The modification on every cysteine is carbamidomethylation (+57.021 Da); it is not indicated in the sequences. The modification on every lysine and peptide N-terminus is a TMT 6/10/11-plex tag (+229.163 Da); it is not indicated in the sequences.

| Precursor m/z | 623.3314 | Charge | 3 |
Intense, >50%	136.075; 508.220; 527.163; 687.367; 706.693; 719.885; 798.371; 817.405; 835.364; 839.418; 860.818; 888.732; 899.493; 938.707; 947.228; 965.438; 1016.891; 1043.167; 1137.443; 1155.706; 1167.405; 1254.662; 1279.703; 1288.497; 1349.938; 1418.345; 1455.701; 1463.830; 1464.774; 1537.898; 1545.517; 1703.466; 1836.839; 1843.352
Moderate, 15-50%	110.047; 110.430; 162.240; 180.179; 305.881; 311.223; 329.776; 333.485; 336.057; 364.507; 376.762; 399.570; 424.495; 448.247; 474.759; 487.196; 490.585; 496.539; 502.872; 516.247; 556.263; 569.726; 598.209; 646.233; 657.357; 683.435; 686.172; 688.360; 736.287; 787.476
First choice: ACLNELVDYITATR - 90%
Modifications: only the fixed ones | Chemical formula: C78[13C]4H135N20[15N]O26S | Calculated mass: 1866.9712 Da | Share of listed intensity explained: 10% | Source protein: Serine/threonine-protein phosphatase 2A regulatory subunit B (MGAL_10B047844, A0A8B6FBA1) | Location: 87-100 | Residues the ladder does not order: A1-N4, L6-V7, D8-I10, T11-R14
Interpreted peaks:
mz,ion
136.08,immonium Y
448.25,y_4
688.36,b_4
817.41,b_5
839.42,y_7

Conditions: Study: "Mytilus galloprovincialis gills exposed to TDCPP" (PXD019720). Source species: Mytilus galloprovincialis. Recorded for this sample: run type: fraction series; material: gills; mixed conditions: control, solvent control (acetone) and TDCPP 10 µg/L at 7 and 28 days; extract: high pH reversed-phase peptide fraction; fraction: fraction 6. Protease for the digest: trypsin. The data come from LTQ Orbitrap Elite.